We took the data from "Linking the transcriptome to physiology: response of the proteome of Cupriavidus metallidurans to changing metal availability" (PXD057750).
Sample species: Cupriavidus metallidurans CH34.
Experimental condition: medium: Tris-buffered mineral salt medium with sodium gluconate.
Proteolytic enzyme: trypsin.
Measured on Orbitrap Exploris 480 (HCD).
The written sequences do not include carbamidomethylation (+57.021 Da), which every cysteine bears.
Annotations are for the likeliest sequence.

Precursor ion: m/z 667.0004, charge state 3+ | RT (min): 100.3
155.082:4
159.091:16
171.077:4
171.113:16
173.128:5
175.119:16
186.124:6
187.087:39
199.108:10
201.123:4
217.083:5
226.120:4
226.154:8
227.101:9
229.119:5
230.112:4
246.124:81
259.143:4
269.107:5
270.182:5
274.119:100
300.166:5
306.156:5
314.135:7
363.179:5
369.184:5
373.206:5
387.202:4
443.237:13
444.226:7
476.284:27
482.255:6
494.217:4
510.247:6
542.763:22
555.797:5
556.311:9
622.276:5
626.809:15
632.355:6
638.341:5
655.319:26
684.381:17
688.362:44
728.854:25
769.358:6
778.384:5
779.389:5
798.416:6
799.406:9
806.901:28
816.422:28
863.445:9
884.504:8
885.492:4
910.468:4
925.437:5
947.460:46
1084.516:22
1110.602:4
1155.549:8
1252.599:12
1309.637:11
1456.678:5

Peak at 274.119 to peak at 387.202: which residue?
The residue mass of leucine or isoleucine (L/I) is 113.084, which matches the gap of 113.083.

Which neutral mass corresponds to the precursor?
1997.979 Da. Working: subtract the proton mass 1.00728 from the m/z, then multiply by 3.

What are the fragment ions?
y1 at 175.119; y4 at 476.284; y6 at 688.362; y7 at 816.422; y8 at 947.460; y9 at 1084.516; y9^2 at 542.763; y10 at 1155.549; y11 at 1252.599; y11^2 at 626.809; y12 at 1309.637; y12^2 at 655.319; y13^2 at 728.854; y14^2 at 778.384; y15^2 at 806.901; y16^2 at 863.445; b2 at 274.119; b3 at 387.202; b4 at 444.226; y2-17 at 259.143; y7-18 at 798.416; a2 at 246.124; GP internal at 155.082; IG internal at 171.113; TV-28 internal at 173.128; TV internal at 201.123; DT internal at 217.083; QP internal at 226.120; HM internal at 269.107; IGV internal at 270.182; PAH internal at 306.156; PDT internal at 314.135; GPAH internal at 363.179; HMQP internal at 494.217; Imm-W at 159.091

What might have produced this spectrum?
SWIGVFGPAHMQPDTVTR (99%)

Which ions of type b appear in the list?
b2, b3 and b4.

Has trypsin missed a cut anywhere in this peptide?
It has none.

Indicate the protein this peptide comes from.
Extra-cytoplasmic Solute Receptor (bug, Q1LJB2), residues 261 to 278.

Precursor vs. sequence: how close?
m/z calculated: 667.0000. Resulting error: +0.6 ppm.